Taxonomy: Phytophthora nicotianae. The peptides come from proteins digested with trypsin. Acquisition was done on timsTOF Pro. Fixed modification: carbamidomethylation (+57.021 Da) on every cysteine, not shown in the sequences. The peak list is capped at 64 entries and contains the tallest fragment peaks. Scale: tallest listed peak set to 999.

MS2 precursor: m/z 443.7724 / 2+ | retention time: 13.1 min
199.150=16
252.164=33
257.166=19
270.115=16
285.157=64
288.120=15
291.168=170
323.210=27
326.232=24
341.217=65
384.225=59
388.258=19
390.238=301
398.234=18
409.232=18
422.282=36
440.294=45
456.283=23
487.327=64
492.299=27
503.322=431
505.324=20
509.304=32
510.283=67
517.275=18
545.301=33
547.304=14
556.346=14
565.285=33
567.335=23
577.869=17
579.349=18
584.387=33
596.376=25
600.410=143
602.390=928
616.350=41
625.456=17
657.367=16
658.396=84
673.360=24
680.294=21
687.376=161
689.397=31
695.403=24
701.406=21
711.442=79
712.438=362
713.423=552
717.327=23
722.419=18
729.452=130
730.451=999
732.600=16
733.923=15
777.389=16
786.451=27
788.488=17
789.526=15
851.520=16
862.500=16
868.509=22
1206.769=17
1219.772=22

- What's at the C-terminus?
  Lysine (K)

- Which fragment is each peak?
  y(5)++ = 252.164; b(3) = 285.157; y(3) = 291.168; int. QVI = 341.217; b(4) = 384.225; y(4) = 390.238; y(5) = 503.322; b(6)-NH3 = 579.349; b(6) = 596.376; y(6) = 602.390; y(7)-H2O = 712.438; y(7)-NH3 = 713.423; b(8)-H2O = 722.419; y(7) = 730.451

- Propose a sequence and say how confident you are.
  {"GVQVIVSGK": "high, 99%"}

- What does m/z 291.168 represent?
  That peak, m/z 291.168, is y(3): the last 3 residues (SGK), charge 1+.

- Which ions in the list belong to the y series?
  y3, y4, y5, y6 and y7.

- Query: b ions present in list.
  b3, b4 and b6.